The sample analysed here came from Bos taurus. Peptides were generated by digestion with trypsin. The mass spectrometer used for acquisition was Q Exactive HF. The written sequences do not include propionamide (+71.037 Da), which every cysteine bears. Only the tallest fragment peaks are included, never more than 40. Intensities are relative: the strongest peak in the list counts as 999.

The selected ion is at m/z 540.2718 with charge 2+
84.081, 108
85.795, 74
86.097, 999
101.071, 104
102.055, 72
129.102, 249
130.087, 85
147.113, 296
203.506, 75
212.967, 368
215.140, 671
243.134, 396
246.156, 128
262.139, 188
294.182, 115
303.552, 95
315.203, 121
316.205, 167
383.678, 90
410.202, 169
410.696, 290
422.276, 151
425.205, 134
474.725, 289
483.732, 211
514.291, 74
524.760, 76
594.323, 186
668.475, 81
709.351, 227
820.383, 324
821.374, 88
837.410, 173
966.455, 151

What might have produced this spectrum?
IEQDGDKFK
Confidence: very high, 99%

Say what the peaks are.
147.11 is y(1), 294.18 is y(2), 422.28 is y(3), 594.32 is y(5), 709.35 is y(6), 837.41 is y(7), 966.46 is y(8), 483.73 is y(8)^2, 243.13 is b(2), 129.10 is y(1)-H2O, 130.09 is y(1)-NH3, 820.38 is y(7)-NH3, 410.20 is y(7)-H2O^2, 410.70 is y(7)-NH3^2, 474.73 is y(8)-H2O^2, 215.14 is a(2), 84.08 is immonium K-NH3, 86.10 is immonium L/I, 101.07 is immonium Q, 102.06 is immonium E

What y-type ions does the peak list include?
y1, y2, y3, y5, y6, y7 and y8.

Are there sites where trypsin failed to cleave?
Missed cleavage count: 1; located after K7.